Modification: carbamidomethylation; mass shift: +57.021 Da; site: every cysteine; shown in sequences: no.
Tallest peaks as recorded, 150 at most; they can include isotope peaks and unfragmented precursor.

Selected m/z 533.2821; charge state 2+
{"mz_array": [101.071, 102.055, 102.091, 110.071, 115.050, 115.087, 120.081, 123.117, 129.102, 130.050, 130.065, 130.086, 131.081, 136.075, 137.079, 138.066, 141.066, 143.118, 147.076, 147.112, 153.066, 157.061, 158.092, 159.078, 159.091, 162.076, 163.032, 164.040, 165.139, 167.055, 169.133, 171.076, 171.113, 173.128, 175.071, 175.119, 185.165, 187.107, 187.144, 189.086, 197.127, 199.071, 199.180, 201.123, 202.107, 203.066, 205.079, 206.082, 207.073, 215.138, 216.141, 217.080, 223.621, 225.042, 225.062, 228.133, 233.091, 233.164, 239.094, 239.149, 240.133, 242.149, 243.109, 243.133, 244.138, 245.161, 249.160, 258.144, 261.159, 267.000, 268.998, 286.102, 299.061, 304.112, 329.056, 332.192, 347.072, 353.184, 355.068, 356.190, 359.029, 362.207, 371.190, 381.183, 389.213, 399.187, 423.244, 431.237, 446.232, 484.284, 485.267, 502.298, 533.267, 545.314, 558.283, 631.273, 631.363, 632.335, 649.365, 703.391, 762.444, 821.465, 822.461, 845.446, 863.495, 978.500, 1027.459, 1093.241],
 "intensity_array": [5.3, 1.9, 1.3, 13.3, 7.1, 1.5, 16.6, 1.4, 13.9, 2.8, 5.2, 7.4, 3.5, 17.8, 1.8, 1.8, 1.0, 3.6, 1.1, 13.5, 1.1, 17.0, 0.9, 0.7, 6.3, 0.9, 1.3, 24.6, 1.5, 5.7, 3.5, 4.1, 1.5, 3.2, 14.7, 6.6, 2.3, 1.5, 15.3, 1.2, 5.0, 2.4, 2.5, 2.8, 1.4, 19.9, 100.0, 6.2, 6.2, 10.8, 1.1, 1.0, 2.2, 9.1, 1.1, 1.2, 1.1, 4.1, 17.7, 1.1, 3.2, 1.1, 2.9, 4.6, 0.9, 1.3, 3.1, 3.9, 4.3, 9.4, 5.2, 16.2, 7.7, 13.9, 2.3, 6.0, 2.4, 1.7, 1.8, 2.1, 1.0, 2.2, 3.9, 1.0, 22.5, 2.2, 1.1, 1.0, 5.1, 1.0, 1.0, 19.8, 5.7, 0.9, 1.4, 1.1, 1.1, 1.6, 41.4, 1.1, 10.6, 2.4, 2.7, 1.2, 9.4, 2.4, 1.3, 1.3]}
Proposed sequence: SDTLFLGGQK, probability 98%
Formula: C47H76N12O16; Theoretical neutral mass: 1064.5502 Da; Precursor error: -0.5 ppm; Cleavages seen: 7 of 9; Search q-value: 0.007; From protein: T-complex protein 1 subunit alpha (DASC09_004900, A0AAV5QFC7); Position in protein: 10-19; Precursor neutral mass: 1064.550 Da; Residues whose order the peaks leave open: S1-D2, G8-Q9
Assigned peaks:
m/z 101.071: imm. Q
m/z 120.081: imm. F
m/z 129.102: y1-H2O
m/z 130.086: y1-NH3
m/z 147.112: y1
m/z 175.071: a2
m/z 203.066: b2
m/z 228.133: int. LGG
m/z 243.109: int. GGQ
m/z 258.144: y2-NH3
m/z 286.102: b3-H2O
m/z 304.112: b3
m/z 332.192: y3
m/z 356.190: int. LGGQ
m/z 362.207: int. TLF
m/z 389.213: y4
m/z 399.187: b4-H2O
m/z 423.244: y8-H2O(2+)
m/z 485.267: y5-NH3
m/z 502.298: y5
m/z 632.335: y6-NH3
m/z 649.365: y6
m/z 762.444: y7
m/z 863.495: y8

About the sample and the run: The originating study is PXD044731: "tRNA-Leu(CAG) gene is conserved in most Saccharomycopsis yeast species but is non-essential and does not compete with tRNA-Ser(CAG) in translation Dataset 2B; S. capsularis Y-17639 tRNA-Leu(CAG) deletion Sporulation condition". This sample is of Saccharomycopsis capsularis origin. Conditions of this sample: strain: NRRL Y-17639; genotype: tRNA-Leu(CAG) deletion; material: cells; treatment: sporulation condition; medium: YM agar; time: 24 days at 25 °C. Proteins were proteolysed with trypsin. For these measurements the instrument was Q Exactive. Fragments with a clear isotope pattern were recalculated as singly charged ions.